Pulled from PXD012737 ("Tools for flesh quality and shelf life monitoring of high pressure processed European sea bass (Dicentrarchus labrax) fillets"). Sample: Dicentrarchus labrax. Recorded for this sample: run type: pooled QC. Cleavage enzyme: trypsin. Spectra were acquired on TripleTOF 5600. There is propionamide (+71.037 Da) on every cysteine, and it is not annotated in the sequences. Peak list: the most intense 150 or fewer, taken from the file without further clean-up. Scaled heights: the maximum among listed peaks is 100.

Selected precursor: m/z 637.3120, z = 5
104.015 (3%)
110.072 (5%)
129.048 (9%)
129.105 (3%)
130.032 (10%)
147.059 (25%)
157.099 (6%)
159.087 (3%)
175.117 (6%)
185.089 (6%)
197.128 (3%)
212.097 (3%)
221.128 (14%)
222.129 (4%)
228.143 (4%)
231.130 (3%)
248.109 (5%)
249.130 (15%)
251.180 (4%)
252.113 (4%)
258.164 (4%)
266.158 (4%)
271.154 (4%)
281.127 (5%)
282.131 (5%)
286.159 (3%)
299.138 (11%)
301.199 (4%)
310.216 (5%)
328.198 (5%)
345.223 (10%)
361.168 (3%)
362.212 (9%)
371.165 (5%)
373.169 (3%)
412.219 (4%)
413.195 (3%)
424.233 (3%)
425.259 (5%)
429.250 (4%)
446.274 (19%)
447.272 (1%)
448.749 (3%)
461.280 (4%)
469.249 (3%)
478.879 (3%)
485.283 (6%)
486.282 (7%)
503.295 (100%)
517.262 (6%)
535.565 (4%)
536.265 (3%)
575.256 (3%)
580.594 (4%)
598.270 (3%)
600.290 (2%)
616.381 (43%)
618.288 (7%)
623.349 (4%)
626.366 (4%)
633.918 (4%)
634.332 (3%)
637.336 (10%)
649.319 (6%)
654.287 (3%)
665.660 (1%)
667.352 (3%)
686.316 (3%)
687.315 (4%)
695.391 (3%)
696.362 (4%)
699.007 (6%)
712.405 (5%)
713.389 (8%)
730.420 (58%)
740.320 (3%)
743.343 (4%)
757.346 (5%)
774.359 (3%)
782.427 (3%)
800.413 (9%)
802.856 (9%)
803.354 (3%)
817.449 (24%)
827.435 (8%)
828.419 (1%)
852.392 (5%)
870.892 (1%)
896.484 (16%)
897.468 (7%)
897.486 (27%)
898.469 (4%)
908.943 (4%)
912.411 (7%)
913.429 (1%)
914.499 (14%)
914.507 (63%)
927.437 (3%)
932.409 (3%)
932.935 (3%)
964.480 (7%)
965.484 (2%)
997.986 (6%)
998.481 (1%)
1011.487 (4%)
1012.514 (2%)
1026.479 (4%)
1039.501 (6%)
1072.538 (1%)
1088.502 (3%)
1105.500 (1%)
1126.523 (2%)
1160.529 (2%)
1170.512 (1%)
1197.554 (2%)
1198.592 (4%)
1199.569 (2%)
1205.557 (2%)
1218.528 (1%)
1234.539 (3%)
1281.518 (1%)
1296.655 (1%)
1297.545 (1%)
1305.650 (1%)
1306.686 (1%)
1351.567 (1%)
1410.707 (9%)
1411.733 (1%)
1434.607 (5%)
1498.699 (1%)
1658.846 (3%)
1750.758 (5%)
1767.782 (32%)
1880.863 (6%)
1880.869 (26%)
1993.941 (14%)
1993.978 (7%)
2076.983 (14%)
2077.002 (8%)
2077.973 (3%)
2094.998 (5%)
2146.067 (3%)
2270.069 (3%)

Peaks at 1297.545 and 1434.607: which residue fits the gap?
Difference 137.062, in line with histidine (H) (residue mass 137.059).

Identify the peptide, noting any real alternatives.
KHNHGFM[Oxidation]WNEHLGYILTCPSNLGTGLR (highly likely, 95%)

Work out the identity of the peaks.
H immonium (110.072), y1+ (175.117), b2-NH3+ (249.130), b2+ (266.158), y3-NH3+ (328.198), y3+ (345.223), int. PSNL (412.219), y4-NH3+ (429.250), y4+ (446.274), y9-H2O++ (448.749), b11+++ (478.879), y5-H2O+ (485.283), y5+ (503.295), b4+ (517.262), y10-NH3++ (536.265), y6+ (616.381), parent-NH3^5 (633.918), b17+++ (699.007), y7-H2O+ (712.405), y7-NH3+ (713.389), y7+ (730.420), b12++ (774.359), y8-NH3+ (800.413), b13++ (802.856), b13++ isotope (803.354), y8+ (817.449), y9-H2O+ (896.484), y9-NH3+ (897.486), y9+ (914.507), b15-NH3++ (932.409), b17-NH3++ (1039.501), b18-NH3++ (1126.523), b10+ (1297.545), b11+ (1434.607), b14-NH3+ (1750.758), b14+ (1767.782), b15+ (1880.863), b16+ (1993.941), b17-H2O+ (2076.983), b17-H2O+ isotope (2077.973), b17+ (2094.998)

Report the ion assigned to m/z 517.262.
The annotation at m/z 517.262 is b4+, which stands for the first 4 residues (KHNH), charge 1+.

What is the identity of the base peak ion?
What appears at m/z 503.295 is y5+, namely the last 5 residues (GTGLR), charge 1+.

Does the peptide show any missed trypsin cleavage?
1 (after K1).